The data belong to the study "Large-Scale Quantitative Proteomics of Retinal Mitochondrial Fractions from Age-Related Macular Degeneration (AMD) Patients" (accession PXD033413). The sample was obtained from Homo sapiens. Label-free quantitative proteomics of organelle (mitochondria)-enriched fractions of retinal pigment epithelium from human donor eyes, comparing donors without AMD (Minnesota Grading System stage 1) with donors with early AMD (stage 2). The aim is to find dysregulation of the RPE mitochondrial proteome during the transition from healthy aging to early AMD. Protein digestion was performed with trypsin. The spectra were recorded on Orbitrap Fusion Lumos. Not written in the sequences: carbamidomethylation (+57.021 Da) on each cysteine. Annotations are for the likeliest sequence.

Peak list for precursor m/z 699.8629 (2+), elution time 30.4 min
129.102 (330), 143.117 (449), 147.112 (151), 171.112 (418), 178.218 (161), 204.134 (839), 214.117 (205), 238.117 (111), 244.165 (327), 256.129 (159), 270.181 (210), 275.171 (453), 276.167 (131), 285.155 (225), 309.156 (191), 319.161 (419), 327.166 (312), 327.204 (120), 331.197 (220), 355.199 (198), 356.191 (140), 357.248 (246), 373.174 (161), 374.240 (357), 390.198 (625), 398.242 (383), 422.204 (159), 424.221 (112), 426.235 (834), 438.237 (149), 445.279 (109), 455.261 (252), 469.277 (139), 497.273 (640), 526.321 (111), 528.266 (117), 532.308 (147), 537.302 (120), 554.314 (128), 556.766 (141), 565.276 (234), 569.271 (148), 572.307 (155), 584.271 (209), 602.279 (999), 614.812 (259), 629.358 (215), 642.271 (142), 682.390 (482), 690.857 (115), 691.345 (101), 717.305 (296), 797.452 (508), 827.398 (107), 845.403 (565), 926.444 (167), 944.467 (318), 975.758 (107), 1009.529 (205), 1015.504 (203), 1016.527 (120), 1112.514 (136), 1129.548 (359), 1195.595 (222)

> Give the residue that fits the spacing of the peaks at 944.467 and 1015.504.
It works out to 71.037, which fits alanine (A) (residue mass 71.037).

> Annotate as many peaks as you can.
147.112	y1
204.134	y2
319.161	y3
390.198	y4
602.279	y6
717.305	y7
845.403	y8
944.467	y9
1015.504	y10
1129.548	y11
565.276	y11++
614.812	y12++
171.112	b2
270.181	b3
455.261	b5
797.452	b8
1009.529	b10
1195.595	b12
129.102	y1-H2O
373.174	y4-NH3
584.271	y6-H2O
1112.514	y11-NH3
556.766	y11-NH3++
438.237	b5-NH3
537.302	b6-NH3
143.117	a2
690.857	parent-H2O++
691.345	parent-NH3++
214.117	internal VN
285.155	internal VNA
327.204	internal IVN
398.242	internal IVNA

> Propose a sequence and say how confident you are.
GIVNAVKDPDAN[Deamidated]GK
Confidence in the match: firm, 99%
Runners-up: none

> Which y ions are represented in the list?
y1, y2, y3, y4, y6, y7, y8, y9, y10, y11 and y12.

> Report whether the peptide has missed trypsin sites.
Yes; the enzyme missed 1, after K7.

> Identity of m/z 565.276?
m/z 565.276 = y11++; the last 11 residues (NAVKDPDANGK), charge 2+.